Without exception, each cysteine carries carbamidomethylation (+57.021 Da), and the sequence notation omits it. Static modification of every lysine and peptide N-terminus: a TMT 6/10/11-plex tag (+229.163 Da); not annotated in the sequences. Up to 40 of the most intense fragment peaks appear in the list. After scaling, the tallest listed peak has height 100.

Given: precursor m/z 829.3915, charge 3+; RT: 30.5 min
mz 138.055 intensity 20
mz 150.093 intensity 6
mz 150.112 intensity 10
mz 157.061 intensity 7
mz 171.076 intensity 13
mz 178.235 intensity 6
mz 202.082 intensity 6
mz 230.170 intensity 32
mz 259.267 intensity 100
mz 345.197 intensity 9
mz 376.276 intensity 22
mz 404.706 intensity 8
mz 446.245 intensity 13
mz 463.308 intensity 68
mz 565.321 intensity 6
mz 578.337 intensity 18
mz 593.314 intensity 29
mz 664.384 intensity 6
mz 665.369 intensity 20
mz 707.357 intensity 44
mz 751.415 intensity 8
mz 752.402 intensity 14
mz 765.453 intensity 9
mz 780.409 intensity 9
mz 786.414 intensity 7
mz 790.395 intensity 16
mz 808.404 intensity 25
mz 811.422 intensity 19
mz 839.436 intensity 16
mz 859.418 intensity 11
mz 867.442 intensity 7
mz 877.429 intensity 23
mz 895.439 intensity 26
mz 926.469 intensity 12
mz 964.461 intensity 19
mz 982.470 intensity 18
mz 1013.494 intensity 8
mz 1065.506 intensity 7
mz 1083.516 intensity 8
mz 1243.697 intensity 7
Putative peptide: DTFNTSSTSNSTSSSSSN[Deamidated]SK picked at isotope +1 (fairly high, 90%)
Modified residues: deamidation on N18 | Elemental formula: C93[13C]8H163N25[15N]2O45 | Monoisotopic mass: 2484.1505 Da | From protein: Foldase protein PrsA (prsA, P24327) | Location: 273-292 | Species: Bacillus subtilis | Observed mass: 2485.153 Da (M+1 peak)
Ions assigned: 376.276: y1, 463.308: y2, 578.337: y3, 665.369: y4, 752.402: y5, 839.436: y6, 926.469: y7, 1013.494: y8, 345.197: b1, 446.245: b2, 593.314: b3, 707.357: b4, 808.404: b5, 895.439: b6, 982.470: b7, 1083.516: b8, 790.395: b5-H2O, 877.429: b6-H2O, 964.461: b7-H2O, 1065.506: b8-H2O, 565.321: a3, 780.409: a5, 867.442: a6, 202.082: int(SN), 230.170: cleaved tag

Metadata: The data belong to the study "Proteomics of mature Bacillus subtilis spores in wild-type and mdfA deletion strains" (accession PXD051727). The sample was prepared from Bacillus subtilis PY79. Spores lysed in 8 M urea, reduced with TCEP, alkylated with chloroacetamide, digested with LysC and trypsin, C18 desalted, TMT10plex labelled, high-pH reversed-phase fractionated into 8 fractions; nano-UPLC C18 with Orbitrap Fusion Lumos HCD data-dependent acquisition. Experimental condition: strain: PY79; material: mature spores; extract: high pH reversed-phase peptide fraction; fraction: 2. The protein sample was treated with trypsin for digestion.